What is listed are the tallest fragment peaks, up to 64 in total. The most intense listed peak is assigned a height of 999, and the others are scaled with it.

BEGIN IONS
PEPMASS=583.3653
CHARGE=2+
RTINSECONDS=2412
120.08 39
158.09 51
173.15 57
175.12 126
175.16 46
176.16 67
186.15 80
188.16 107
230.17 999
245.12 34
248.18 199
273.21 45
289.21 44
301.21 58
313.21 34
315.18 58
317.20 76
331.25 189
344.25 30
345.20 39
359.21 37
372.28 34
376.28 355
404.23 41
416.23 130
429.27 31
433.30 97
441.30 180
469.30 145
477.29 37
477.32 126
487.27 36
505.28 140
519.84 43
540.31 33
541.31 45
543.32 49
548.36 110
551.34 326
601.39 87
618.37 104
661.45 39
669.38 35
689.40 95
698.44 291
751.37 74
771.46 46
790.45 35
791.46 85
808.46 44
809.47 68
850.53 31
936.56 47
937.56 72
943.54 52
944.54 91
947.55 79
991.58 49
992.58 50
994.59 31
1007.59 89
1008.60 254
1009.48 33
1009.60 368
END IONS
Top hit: [+229.1629]-SSTIATK[+229.1629], 99%
Calculated monoisotopic mass: 1164.7120 Da | Error: +3.5 ppm | Matched intensity: 34% | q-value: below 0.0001 | Protein match: Tenascin (Tnc, Q80YX1) | Location: 1785-1791 | Species: Mus musculus | Observed mass: 1164.716 Da
Matched peaks: 230.17 [intact tag], 376.28 [y1], 505.28 [b3], 477.32 [y2], 548.36 [y3], 618.37 [b4], 689.40 [b5], 317.20 [b1], 289.21 [a1], 404.23 [b2], 661.45 [y4], 477.29 [a3], 487.27 [b3-18], 790.45 [b6]

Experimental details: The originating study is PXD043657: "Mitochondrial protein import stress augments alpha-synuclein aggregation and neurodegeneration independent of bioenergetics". Organism(s): Mus musculus. The sample: material: spinal cord, Triton X-100 insoluble fraction; extract: 0.5% Triton X-100 insoluble fraction. Cleaved with trypsin. Measurements were performed with Orbitrap Fusion Lumos as the instrument.